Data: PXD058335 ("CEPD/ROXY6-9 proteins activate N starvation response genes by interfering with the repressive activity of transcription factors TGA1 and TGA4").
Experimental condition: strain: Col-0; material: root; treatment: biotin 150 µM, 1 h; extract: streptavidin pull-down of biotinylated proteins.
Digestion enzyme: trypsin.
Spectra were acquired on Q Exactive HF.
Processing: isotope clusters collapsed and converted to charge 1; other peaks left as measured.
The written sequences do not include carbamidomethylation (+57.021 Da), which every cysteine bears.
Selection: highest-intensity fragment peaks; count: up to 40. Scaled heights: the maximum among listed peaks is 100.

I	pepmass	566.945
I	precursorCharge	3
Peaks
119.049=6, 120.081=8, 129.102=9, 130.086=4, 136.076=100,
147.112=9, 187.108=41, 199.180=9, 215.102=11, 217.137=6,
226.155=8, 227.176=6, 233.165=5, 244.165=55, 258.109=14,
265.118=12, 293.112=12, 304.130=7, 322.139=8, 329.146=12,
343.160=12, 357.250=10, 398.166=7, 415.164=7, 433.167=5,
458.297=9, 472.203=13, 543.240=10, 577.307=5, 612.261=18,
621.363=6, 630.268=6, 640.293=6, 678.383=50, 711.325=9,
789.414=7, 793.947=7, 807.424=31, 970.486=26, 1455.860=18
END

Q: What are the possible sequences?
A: DVQEASVYEGYTLPK [very high, 99%]

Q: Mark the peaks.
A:
129.102 y1-H2O
130.086 y1-NH3
136.076 immonium Y
147.112 y1
187.108 a2
215.102 b2
226.155 y2-H2O
244.165 y2
258.109 internal QE
265.118 internal YT
293.112 internal YE
304.130 internal GYT-H2O
322.139 internal GYT
329.146 internal QEA
343.160 b3
357.250 y3
458.297 y4
472.203 b4
543.240 b5
612.261 b6-H2O
621.363 y5
630.268 b6
678.383 y6
711.325 b7-H2O
789.414 y7-H2O
807.424 y7
970.486 y8

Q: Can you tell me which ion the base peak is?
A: The peak at m/z 136.076 belongs to immonium Y, i.e. the immonium ion of tyrosine.